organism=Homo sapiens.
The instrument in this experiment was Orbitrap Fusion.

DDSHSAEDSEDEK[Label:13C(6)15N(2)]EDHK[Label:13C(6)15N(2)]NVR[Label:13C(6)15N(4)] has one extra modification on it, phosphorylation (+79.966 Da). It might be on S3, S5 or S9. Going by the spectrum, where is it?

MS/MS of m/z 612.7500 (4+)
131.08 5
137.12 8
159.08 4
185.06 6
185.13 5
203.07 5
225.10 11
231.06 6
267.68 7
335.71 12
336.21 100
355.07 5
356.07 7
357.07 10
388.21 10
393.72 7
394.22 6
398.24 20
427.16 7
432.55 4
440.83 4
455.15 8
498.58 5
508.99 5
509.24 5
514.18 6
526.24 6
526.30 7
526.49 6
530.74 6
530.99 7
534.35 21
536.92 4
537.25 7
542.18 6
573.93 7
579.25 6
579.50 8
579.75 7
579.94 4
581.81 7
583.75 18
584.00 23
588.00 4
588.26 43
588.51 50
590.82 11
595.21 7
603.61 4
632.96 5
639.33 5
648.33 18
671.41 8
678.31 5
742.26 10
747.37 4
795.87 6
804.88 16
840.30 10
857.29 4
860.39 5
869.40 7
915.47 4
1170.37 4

The position is S9, as in DDSHSAEDS[Phospho]EDEK[Label:13C(6)15N(2)]EDHK[Label:13C(6)15N(2)]NVR[Label:13C(6)15N(4)]. Judged by b5 at 542.18, b7 at 742.26 and b8 at 857.29, the fit is to S9 and not to S5. Localization to S9 is in line with b4 at 455.15, b5 at 542.18 and b7 at 742.26; localization to S3 is not.

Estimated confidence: high, 99%
Matched peaks:
internal SA-CO	131.08
internal SA	159.08
y1	185.13
a2	203.07
internal SH	225.10
b2	231.06
y4++	267.68
y5++	336.21
y6++	393.72
y9+++	394.22
y3	398.24
a4	427.16
y10+++	432.55
b4	455.15
a5	514.18
y8++	526.30
y4	534.35
b5	542.18
y9-H2O++	581.81
prec-H3PO4++++	588.26
prec-H3PO4++++ 13C	588.51
y9++	590.82
b6-H2O	595.21
y10-H2O++	639.33
y10++	648.33
y5	671.41
b7	742.26
y12-H3PO4++	747.37
y13-H3PO4++	804.88
b15-H3PO4++	840.30
b8	857.29
y14-H3PO4++	869.40
y7	915.47
b11-H3PO4	1170.37